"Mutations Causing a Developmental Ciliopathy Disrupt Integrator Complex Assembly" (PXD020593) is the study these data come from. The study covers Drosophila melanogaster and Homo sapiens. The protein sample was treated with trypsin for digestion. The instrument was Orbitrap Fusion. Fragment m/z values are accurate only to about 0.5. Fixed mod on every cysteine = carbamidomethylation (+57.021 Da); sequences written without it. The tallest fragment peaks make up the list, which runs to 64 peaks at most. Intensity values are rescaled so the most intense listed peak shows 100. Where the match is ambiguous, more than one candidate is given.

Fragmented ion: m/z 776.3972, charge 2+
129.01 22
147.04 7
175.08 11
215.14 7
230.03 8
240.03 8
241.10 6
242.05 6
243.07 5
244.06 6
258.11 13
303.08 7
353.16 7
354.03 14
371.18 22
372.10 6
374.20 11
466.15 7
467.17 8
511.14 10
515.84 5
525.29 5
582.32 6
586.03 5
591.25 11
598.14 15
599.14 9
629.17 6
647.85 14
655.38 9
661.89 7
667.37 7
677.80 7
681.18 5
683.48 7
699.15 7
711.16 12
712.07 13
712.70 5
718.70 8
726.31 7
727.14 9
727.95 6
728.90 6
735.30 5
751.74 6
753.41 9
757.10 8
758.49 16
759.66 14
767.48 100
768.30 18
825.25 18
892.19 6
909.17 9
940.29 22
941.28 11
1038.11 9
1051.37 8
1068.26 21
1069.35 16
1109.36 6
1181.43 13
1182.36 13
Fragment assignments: y1 (175.08), y2 (303.08), y3 (374.20), y4 (511.14), y5 (598.14), y6 (711.16), y7 (825.25), y8 (940.29), y9 (1068.26), y10 (1181.43), y10^2+ (591.25), y11^2+ (647.85), b2 (258.11), b3 (371.18), b6 (727.14), y9-17 (1051.37), b2-18 (240.03), b3-18 (353.16), b3-17 (354.03), b4-18 (466.15), b4-17 (467.17), a2 (230.03), a6 (699.15), parent-18^2+ (767.48), b3 isotope (372.10), y8 isotope (941.28), y9 isotope (1069.35)
First choice: QELLQDNLSHAQR (99%)
Modifications: none
Calculated monoisotopic mass: 1550.7801 Da
Error: -0.2 ppm
Intensity explained: 57%
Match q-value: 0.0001
From protein: THO complex subunit 5 (thoc5, Q9W1F4)
Location: 156-168
Organism: Drosophila melanogaster
Observed mass: 1550.780 Da